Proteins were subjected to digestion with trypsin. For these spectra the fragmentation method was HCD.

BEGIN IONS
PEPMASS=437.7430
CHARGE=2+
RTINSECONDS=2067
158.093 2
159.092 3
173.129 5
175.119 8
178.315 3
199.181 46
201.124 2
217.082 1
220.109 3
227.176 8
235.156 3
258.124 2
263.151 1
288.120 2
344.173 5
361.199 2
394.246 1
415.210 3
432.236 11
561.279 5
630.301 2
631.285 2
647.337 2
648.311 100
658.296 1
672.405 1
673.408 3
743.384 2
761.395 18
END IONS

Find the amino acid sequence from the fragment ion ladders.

With m/z 437.7430 and charge 2+, the precursor has a neutral mass of 873.471 Da.

y ions read from the C-terminal end; the starting point is water plus a proton (19.018):
y1 175.119: +156.101 = R
y2 361.199: +186.080 = W
y3 432.236: +71.037 = A
y4 561.279: +129.043 = E
y5 648.311: +87.032 = S
y6 761.395: +113.084 = L/I
Step from the final y ion to the whole peptide (MH+): 113.08 = L/I

For the matched peptide, IISEAWR, the calculated mass is 873.471 Da. Note that the steps do not separate L from I.

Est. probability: 0.99
Fragment matches: 175.119 y1 +R, 361.199 y2 +W, 432.236 y3 +A, 561.279 y4 +E, 648.311 y5 +S, 761.395 y6 +I, 227.176 b2 +II, 158.093 y1-17, 344.173 y2-17, 415.210 y3-17, 630.301 y5-18, 631.285 y5-17, 743.384 y6-18, 199.181 a2, 173.129 IS-28 internal, 201.124 IS internal, 217.082 SE internal, 258.124 AW internal, 288.120 SEA internal, 159.092 W immonium